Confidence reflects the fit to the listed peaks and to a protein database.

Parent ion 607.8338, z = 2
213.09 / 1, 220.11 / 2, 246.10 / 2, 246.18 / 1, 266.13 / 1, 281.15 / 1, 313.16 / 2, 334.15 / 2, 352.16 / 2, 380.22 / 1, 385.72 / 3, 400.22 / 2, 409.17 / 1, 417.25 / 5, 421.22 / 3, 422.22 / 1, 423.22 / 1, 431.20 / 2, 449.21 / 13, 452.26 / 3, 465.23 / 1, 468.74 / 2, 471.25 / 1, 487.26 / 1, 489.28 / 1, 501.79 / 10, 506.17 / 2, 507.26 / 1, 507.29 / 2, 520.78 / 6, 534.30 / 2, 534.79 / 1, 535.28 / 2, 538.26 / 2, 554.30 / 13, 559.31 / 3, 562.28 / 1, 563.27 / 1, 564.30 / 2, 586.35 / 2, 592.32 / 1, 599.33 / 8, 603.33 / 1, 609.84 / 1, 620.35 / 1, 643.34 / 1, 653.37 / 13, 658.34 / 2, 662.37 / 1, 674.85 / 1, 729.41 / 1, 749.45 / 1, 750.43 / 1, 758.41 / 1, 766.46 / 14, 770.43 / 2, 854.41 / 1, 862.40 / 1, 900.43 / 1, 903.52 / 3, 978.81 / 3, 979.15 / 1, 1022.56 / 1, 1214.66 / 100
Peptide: PDVHIVHGNVK [99%]
Mods: none; Molecular formula: C54H87N17O15; Theoretical neutral mass: 1213.6568 Da; Share of listed intensity explained: 68%; Backbone bonds with an ion: 9 of 10; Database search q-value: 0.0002; Species: Akkermansia muciniphila; Observed mass: 1213.653 Da; Termini: one end was not made by the enzyme
Fragment matches: 1214.66 is p, 766.46 is y7, 653.37 is y6, 449.21 is b4, 554.30 is y5, 501.79 is y9²⁺, 417.25 is y4, 559.31 is y10²⁺, 903.52 is y8, 452.26 is y8²⁺, 400.22 is y4-NH3, 352.16 is int(DVH), 431.20 is b4-H2O, 534.79 is b10²⁺, 643.34 is b6-H2O, 213.09 is b2, 246.18 is y2

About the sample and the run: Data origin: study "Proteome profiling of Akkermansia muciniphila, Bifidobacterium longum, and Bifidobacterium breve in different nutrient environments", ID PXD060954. Sample: Akkermansia muciniphila ATCC BAA-835. Sample conditions: strain: ATCC BAA-835; treatment: monoculture; medium: BHI base medium; material: cell pellet; time: 24 h. Digestion was done with trypsin. Acquired on timsTOF Pro.